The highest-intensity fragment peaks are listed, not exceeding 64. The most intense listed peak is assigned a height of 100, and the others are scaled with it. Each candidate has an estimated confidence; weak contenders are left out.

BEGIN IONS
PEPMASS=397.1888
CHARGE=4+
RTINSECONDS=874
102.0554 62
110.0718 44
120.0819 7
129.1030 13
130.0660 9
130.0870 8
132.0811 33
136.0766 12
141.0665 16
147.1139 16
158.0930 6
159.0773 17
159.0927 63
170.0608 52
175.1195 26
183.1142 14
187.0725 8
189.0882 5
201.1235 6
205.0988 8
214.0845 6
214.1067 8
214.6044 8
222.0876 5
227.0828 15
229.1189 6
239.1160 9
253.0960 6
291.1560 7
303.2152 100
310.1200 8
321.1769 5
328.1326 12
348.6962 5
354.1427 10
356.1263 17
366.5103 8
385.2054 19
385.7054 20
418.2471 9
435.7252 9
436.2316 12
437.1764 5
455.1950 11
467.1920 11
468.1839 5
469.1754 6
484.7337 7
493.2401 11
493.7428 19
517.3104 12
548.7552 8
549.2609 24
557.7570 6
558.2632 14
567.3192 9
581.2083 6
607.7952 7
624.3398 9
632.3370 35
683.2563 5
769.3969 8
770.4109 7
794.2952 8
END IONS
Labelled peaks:
175.12  y1 +R
303.22  y2 +K
418.25  y3 +D
517.31  y4 +V
632.34  y5 +D
769.40  y6 +H
385.21  y6^2
435.73  y7^2 +T
493.24  y8^2 +D
557.76  y9^2 +E
158.09  y1-NH3
548.76  y9-H2O^2
354.14  DTH internal
467.19  HDVD internal
102.06  Imm-E
110.07  Imm-H
159.09  Imm-W
Match: WGEVEDTHDVDKR (confidence 0.99)
Formula: C67H100N20O25 | Precursor error: +5.8 ppm | Explained intensity: 45% | Bond coverage: 9 of 12 | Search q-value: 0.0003 | From protein: Protein ATP12, mitochondrial (ATP12, P22135) | Protein's organism: Saccharomyces cerevisiae | Precursor neutral mass: 1584.726 Da | Residues the ladder does not order: W1-V4

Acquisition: The sample is from Saccharomyces cerevisiae. Proteins were digested with trypsin. Fragmentation type: HCD.